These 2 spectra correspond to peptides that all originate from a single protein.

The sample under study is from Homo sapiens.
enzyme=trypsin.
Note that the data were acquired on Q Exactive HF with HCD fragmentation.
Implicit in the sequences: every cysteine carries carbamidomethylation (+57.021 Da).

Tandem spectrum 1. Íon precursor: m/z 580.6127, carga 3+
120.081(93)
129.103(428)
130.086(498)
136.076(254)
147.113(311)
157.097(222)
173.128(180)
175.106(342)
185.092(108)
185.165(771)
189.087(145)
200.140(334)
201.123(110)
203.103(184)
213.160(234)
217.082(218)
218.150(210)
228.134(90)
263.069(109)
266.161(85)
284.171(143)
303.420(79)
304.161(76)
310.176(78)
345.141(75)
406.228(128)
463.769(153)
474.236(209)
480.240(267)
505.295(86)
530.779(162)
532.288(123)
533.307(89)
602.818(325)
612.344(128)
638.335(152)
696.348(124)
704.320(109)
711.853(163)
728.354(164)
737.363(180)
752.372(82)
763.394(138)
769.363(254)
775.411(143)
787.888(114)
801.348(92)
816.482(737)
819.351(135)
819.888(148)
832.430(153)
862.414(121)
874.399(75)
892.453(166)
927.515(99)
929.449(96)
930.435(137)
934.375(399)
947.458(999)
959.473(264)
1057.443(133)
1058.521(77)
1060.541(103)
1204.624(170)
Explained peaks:
m/z 147.113: y1
m/z 218.150: y2
m/z 533.307: y5
m/z 763.394: y7
m/z 892.453: y8
m/z 1204.624: y11
m/z 602.818: y11 2+
m/z 638.335: y12 2+
m/z 711.853: y13 2+
m/z 769.363: y14 2+
m/z 819.888: y15 2+
m/z 203.103: b2
m/z 129.103: y1-H2O
m/z 130.086: y1-NH3
m/z 200.140: y2-H2O
m/z 201.123: y2-NH3
m/z 737.363: y14-CH4SO 2+
m/z 787.888: y15-CH4SO 2+
m/z 185.092: b2-H2O
m/z 175.106: a2
Best hit: TTDM[Oxidation]APSKETEMALAK
Estimated probability: 99%
Alternatives: nothing close

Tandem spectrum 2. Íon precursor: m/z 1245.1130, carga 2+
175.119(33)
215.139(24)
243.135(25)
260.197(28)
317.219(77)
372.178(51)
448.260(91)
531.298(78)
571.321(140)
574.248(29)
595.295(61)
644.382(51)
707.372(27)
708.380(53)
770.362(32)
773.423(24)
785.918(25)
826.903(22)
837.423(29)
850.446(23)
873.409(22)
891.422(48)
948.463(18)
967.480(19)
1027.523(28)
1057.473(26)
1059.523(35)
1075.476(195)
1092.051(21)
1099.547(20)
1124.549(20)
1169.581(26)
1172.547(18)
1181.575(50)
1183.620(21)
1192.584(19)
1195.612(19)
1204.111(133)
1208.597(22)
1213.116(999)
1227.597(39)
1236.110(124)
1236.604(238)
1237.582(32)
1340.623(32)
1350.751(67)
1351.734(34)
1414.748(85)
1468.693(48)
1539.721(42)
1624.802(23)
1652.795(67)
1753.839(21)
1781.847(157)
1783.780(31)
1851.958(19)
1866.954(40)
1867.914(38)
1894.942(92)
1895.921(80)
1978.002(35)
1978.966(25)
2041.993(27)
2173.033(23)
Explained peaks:
m/z 260.197: y2
m/z 317.219: y3
m/z 448.260: y4
m/z 595.295: y5
m/z 708.380: y6
m/z 837.423: y7
m/z 1414.748: y13
m/z 785.918: y14 2+
m/z 850.446: y15 2+
m/z 1059.523: y19 2+
m/z 243.135: b2
m/z 372.178: b3
m/z 574.248: b5
m/z 1075.476: b9
m/z 1172.547: b10
m/z 1340.623: b12
m/z 1468.693: b13
m/z 1539.721: b14
m/z 770.362: b14 2+
m/z 1652.795: b15
m/z 826.903: b15 2+
m/z 1781.847: b16
m/z 891.422: b16 2+
m/z 1894.942: b17
m/z 2041.993: b18
m/z 2173.033: b19
m/z 531.298: y5-CH4SO
m/z 644.382: y6-CH4SO
m/z 773.423: y7-CH4SO
m/z 1350.751: y13-CH4SO
m/z 1851.958: y17-CH4SO
m/z 1027.523: y19-CH4SO 2+
m/z 1057.473: b9-H2O
m/z 215.139: a2
m/z 1624.802: a15
m/z 1753.839: a16
m/z 1213.116: p-CH4SO 2+
m/z 1236.110: p-H2O 2+
m/z 1236.604: p-NH3 2+
Best hit: EIEMASEERPPAQALEIM[Oxidation]MGLK
Estimated probability: 95%
Alternatives: nothing close

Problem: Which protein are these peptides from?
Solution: Microtubule-associated protein 4 (MAP4, P27816).

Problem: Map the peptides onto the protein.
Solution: EIEMASEERPPAQALEIMMGLK (225-246), TTDMAPSKETEMALAK (247-262).

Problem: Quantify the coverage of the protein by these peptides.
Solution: The peptides include 38 of the 1152 residues of the protein (3%).